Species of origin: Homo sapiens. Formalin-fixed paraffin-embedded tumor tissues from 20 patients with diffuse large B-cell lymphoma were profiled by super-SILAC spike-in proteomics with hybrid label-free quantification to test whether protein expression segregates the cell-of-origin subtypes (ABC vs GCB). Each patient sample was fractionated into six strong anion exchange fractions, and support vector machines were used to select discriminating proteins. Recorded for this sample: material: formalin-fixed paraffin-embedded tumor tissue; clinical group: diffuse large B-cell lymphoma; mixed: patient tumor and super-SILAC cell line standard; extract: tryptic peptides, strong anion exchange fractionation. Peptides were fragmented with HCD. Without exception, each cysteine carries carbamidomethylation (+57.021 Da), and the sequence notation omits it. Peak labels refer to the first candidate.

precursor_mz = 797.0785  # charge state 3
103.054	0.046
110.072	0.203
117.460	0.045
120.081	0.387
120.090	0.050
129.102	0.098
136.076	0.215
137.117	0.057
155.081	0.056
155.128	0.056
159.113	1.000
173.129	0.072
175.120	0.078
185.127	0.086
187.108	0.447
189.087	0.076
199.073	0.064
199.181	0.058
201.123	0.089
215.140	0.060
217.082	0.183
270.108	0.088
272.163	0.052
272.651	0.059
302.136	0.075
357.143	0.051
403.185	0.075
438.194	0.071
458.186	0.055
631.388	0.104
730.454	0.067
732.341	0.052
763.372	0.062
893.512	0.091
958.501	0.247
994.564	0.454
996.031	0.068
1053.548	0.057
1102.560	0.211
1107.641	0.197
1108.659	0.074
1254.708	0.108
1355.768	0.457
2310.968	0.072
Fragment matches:
175.120  y1
631.388  y5
730.454  y6
893.512  y7
994.564  y8
1107.641  y9
1254.708  y10
1355.768  y11
958.501  y17++
187.108  b2
302.136  b3
403.185  b4
159.113  a2
173.129  int VT-CO
189.087  int ST
201.123  int VT
215.140  int IT
217.082  int DT
120.081  immonium F
136.076  immonium Y
Assignment: SVDTASTSDAVTFITYVQSLKR
Match probability: 0.99
Could also be: none in contention
Elemental formula: C104H169N27O37
Theoretical neutral mass: 2388.2173 Da
Mass error: -1.5 ppm
Backbone bonds with an ion: 12 of 21
Protein match: Cytoplasmic dynein 1 heavy chain 1 (DYNC1H1, Q14204)
Neutral mass: 2388.214 Da
Order not shown by the fragments: S1-V2, S6-V11, Q18-K21